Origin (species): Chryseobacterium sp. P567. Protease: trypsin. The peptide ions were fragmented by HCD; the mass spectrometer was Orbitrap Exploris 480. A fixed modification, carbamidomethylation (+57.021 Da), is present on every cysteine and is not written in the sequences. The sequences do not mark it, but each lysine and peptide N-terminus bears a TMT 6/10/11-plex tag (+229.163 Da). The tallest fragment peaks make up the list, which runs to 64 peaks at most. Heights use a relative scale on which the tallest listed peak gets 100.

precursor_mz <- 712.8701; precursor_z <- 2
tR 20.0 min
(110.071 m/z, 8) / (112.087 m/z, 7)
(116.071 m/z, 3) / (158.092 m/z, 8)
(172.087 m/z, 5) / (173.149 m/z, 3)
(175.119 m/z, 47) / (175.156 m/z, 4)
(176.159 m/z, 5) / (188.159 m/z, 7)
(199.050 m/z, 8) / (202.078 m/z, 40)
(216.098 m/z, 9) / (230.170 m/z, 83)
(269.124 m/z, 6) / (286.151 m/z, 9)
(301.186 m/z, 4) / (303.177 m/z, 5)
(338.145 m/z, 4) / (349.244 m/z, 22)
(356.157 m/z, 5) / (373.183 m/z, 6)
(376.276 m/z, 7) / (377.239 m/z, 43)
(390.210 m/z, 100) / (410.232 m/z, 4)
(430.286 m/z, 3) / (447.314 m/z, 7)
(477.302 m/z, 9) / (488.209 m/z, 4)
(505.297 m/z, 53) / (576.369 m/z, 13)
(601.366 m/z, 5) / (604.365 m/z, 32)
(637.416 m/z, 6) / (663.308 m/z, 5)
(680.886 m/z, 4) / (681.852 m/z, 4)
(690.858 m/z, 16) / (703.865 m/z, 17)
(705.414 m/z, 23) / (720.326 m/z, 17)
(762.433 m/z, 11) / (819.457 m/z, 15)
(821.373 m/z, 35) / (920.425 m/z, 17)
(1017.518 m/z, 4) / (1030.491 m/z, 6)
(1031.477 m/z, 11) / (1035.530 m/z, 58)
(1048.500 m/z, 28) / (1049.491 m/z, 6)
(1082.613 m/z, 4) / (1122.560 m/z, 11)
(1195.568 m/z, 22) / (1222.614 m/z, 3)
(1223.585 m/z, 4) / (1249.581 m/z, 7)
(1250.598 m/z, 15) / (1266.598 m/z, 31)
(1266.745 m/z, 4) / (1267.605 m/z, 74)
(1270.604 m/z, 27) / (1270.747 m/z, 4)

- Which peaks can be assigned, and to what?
  y1	175.119
y2	303.177
y3	390.210
y6	663.308
y7	720.326
y8	821.373
y10	1048.500
b1	377.239
b2	505.297
b3	604.365
b4	705.414
b5	762.433
b6	819.457
b8	1035.530
b9	1122.560
y1-NH3	158.092
y2-NH3	286.151
y3-NH3	373.183
y4-NH3	488.209
y10-H2O	1030.491
y10-NH3	1031.477
b8-H2O	1017.518
a1	349.244
a2	477.302
a3	576.369
parent-H2O²⁺	703.865
internal SQ	216.098
immonium R-NH3	112.087
cleaved tag	230.170

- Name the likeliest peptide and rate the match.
  FQVTGGTDSQR
P(correct): 0.99

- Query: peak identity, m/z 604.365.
  The m/z 604.365 peak is b3, meaning the first 3 residues (FQV), charge 1+.